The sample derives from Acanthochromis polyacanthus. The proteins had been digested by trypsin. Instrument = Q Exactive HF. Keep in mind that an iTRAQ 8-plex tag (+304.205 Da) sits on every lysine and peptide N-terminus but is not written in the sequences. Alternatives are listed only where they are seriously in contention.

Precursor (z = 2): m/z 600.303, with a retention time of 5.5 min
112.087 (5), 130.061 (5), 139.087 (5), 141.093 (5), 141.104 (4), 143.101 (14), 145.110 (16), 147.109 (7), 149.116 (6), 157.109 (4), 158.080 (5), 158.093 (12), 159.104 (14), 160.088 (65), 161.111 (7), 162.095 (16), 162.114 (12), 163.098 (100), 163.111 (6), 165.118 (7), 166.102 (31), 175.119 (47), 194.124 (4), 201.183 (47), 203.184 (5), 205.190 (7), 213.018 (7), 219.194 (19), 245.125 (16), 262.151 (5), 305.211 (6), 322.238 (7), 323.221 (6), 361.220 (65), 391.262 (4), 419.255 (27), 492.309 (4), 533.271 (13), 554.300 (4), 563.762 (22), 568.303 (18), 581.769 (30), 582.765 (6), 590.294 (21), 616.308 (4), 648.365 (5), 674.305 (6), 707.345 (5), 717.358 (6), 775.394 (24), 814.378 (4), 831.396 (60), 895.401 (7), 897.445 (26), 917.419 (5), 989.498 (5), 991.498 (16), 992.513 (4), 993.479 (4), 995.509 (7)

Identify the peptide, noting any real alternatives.
NTM(+15.99)GDVSR
Est. probability: 99%

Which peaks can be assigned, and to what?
{"112.09": "R-NH3 immonium", "157.11": "y1-H2O", "158.09": "y1-NH3", "175.12": "y1", "245.13": "y2-NH3", "262.15": "y2", "305.21": "cleaved tag", "361.22": "y3", "391.26": "a1", "419.26": "b1", "492.31": "a2", "533.27": "y5", "568.30": "parent-CH4SO++", "616.31": "y6-CH4SO", "717.36": "y7-CH4SO", "775.39": "b5-CH4SO"}

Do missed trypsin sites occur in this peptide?
The peptide contains none.

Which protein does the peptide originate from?
Neuronal pentraxin 1 like (A0A3Q1EKE2), residues 117 to 124 (not unique: other genes encoding it, 1).

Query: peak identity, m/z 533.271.
m/z 533.271 is y5: the last 5 residues (GDVSR), charge 1+.